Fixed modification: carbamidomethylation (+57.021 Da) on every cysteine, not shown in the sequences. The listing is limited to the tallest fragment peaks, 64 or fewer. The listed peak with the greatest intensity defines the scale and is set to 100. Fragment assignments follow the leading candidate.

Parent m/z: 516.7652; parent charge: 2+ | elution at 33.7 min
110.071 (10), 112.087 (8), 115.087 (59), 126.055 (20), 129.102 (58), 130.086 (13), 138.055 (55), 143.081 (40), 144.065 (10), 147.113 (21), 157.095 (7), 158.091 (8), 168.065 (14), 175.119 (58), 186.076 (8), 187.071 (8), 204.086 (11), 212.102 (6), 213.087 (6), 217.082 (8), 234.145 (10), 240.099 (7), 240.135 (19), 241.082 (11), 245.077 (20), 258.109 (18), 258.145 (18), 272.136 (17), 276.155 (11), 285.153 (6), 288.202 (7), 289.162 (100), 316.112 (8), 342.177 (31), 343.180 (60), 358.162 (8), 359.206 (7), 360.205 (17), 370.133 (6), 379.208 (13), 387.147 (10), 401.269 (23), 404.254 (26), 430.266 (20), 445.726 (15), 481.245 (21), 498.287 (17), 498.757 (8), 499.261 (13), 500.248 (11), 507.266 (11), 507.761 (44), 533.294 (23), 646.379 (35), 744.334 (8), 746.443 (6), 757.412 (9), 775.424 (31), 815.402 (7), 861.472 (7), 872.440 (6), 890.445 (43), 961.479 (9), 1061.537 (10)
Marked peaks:
mz,ion
147.11,y1 +K
276.16,y2 +E
404.25,y3 +K
533.29,y4 +E
646.38,y5 +I
775.42,y6 +E
890.45,y7 +D
445.73,y7 2+
961.48,y8 +A
481.25,y8 2+
143.08,b2 +AA
258.11,b3 +D
387.15,b4 +E
129.10,y1-H2O
130.09,y1-NH3
258.15,y2-H2O
757.41,y6-H2O
379.21,y6-H2O 2+
872.44,y7-H2O
240.10,b3-H2O
115.09,a2
507.76,p-H2O 2+
316.11,internal-ADE
358.16,internal-DEI
Suggested sequence: AADEIEKEK, 99%
Monoisotopic mass: 1031.5135 Da
Matched intensity: 44%
Cleavages seen: 8 of 8
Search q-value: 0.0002
Measured neutral mass: 1031.516 Da
Order not fixed by the main ion series: none

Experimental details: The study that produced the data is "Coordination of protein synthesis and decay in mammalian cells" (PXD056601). Material from Mus musculus was analysed. For digestion, trypsin was used. Fragment spectra were generated by HCD and measured on Orbitrap Exploris 480.